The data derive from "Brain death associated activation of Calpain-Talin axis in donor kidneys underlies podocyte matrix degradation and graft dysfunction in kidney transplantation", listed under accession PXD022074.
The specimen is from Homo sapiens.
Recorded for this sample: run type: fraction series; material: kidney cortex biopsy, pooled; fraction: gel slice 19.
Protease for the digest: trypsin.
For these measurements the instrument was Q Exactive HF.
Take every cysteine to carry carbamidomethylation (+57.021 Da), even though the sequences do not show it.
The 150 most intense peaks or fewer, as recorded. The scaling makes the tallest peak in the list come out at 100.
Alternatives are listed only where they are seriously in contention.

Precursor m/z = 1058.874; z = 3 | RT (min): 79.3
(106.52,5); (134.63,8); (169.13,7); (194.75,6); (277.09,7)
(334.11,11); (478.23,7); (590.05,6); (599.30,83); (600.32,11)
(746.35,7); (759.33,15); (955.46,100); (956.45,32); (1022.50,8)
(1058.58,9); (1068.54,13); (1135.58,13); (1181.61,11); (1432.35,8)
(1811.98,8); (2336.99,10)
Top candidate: ALIDM(+15.99)YIEGIADLGEM(+15.99)ILLLPVCPPEEK (confidence 90%)
Mods: oxidation on M5 and oxidation on M16 | Molecular formula: C142H232N30O45S3 | Cleavages seen: 7 of 27 | Protein match: Glutathione S-transferase A1 (GSTA1, P08263) | Protein positions: 90-117 | Organism: Homo sapiens | Order not fixed by the main ion series: A1-G9, A11-L18, P21-V22, P24-K28
Matched peaks: y5 = 599.30 | y6 +C = 759.33 | y8 +PV = 955.46 | y8(2+) = 478.23 | y9 +L = 1068.54 | y10 +L = 1181.61 | b9 = 1022.50 | b10 +I = 1135.58 | internal EM(+15.99) = 277.09 | internal GEM(+15.99) = 334.11